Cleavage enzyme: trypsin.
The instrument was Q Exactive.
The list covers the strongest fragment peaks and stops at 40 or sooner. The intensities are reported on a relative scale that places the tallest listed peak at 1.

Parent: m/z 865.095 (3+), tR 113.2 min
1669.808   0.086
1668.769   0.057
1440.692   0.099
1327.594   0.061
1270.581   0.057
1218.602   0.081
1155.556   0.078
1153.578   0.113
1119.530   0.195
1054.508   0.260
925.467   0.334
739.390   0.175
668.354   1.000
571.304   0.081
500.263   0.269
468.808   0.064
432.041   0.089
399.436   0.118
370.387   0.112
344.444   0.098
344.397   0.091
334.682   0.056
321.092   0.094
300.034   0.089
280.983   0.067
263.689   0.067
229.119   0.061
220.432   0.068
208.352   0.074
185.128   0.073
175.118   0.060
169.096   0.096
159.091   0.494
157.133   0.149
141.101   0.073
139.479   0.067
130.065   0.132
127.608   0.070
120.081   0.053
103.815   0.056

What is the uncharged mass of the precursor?
Taking the proton mass 1.00728 off the m/z and then multiplying by 3 gives 2592.263 Da.

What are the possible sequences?
#1 ALGNFGVDHMLDGLVEWAPAPMPR (firm)

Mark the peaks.
y6 (668.35); imm W (159.09); y8 (925.47); y4 (500.26); y9 (1054.51); y20 2+ (1119.53); y7 (739.39); a2 (157.13); y10 (1153.58); b14 (1440.69); internal AP (169.10); y5 (571.30); b11 (1155.56); b2 (185.13); internal AP-CO (141.10); b13 (1327.59); internal LD (229.12); y1 (175.12); b12 (1270.58); y6 2+ (334.68); imm F (120.08)